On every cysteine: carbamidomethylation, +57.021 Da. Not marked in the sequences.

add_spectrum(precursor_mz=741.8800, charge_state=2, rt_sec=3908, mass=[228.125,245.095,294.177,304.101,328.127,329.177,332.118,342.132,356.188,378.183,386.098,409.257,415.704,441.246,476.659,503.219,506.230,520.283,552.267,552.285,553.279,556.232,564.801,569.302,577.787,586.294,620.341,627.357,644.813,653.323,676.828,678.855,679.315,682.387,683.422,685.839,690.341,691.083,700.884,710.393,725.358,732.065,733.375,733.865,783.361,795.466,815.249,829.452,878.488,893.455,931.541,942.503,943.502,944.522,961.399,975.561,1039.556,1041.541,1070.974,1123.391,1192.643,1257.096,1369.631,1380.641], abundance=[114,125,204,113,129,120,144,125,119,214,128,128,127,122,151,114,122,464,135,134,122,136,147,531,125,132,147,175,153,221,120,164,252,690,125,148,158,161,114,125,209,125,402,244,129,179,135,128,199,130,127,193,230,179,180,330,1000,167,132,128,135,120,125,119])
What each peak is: y2 at 294.18 | b3 at 329.18 | y3 at 441.25 | y8++ at 520.28 | y4-NH3 at 552.29 | y4 at 569.30 | y9++ at 577.79 | y11-NH3++ at 676.83 | y5 at 682.39 | precursor-NH3++ at 733.38 | b7-H2O at 783.36 | y6 at 795.47 | y7 at 942.50 | y7 iso1 at 943.50 | y8-CH4SO at 975.56 | y8 at 1039.56
Top candidate: LNTDPM(+15.99)LLQFFK
Confidence in the match: 99%
PTMs: oxidation on M6; Chemical formula: C69H107N15O19S; Bond coverage: 8 of 11; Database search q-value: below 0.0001; Measured neutral mass: 1481.745 Da

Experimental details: Experimental condition: organism: Macaca fascicularis; material: sperm. Cleaved with trypsin. Run on timsTOF Pro.